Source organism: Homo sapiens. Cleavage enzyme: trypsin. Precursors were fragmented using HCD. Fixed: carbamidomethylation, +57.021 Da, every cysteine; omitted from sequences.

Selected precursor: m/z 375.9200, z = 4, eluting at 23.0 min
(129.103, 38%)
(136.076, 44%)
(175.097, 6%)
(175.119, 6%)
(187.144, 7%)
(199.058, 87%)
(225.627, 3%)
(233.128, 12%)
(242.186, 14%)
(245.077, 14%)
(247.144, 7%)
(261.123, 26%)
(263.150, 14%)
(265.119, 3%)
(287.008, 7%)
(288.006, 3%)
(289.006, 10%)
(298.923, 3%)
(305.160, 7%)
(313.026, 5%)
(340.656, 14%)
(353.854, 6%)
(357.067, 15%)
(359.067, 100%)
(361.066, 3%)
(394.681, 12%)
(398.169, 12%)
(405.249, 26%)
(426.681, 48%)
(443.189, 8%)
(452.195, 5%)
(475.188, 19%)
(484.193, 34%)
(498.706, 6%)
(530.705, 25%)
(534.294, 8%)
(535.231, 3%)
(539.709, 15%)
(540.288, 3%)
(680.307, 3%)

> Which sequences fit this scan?
KIYEDGDDDM[Oxidation]KR [high]

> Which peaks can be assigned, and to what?
y1 = 175.12, y3 2+ = 225.63, y5 = 680.31, y5 2+ = 340.66, y6 2+ = 398.17, y7 2+ = 426.68, y8 2+ = 484.19, b2 = 242.19, b3 = 405.25, b4 = 534.29, y7-CH4SO 2+ = 394.68, y8-CH4SO 2+ = 452.20, y8-H2O 2+ = 475.19, y9-H2O 2+ = 539.71, immonium Y = 136.08

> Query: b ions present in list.
b2, b3 and b4.

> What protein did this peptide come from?
Calcyclin-binding protein (CACYBP, Q9HB71), residues 197 to 208.

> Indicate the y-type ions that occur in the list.
y1, y3, y5, y6, y7 and y8.